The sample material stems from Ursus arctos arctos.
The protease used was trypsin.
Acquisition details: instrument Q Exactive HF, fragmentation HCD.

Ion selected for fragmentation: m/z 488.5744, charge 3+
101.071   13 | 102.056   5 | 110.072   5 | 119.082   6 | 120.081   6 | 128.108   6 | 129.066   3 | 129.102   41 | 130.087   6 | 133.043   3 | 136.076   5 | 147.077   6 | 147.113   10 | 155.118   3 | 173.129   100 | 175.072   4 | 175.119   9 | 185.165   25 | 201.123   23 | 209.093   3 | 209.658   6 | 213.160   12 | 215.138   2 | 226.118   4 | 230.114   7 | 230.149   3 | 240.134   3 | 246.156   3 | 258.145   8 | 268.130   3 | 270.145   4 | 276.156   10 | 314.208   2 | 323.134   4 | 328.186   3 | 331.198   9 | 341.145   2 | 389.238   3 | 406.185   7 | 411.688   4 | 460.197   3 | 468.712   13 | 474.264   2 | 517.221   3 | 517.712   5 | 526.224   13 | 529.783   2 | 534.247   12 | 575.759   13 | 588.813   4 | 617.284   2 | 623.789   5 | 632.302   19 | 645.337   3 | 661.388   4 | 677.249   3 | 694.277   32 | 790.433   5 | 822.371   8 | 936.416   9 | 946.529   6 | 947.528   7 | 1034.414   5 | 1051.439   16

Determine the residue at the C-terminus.
Arginine (R)

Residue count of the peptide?
It contains 12 residues.

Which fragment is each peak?
101.071 -> imm. Q; 133.043 -> imm. C(cam); 173.129 -> a2; 175.119 -> y1; 185.165 -> VL-CO internal; 201.123 -> b2; 213.160 -> VL internal; 246.156 -> y2; 314.208 -> b3; 328.186 -> LVD internal; 406.185 -> y3; 411.688 -> y6++; 460.197 -> y7-NH3++; 468.712 -> y7++; 517.221 -> y4-NH3; 517.712 -> y8-NH3++; 526.224 -> y8++; 534.247 -> y4; 575.759 -> y9++; 623.789 -> y10-NH3++; 632.302 -> y10++; 677.249 -> y5-NH3; 694.277 -> y5; 822.371 -> y6; 936.416 -> y7; 1034.414 -> y8-NH3; 1051.439 -> y8

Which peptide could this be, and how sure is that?
TVLVDNKC[+57.0215]QC[+57.0215]AR (high, 99%)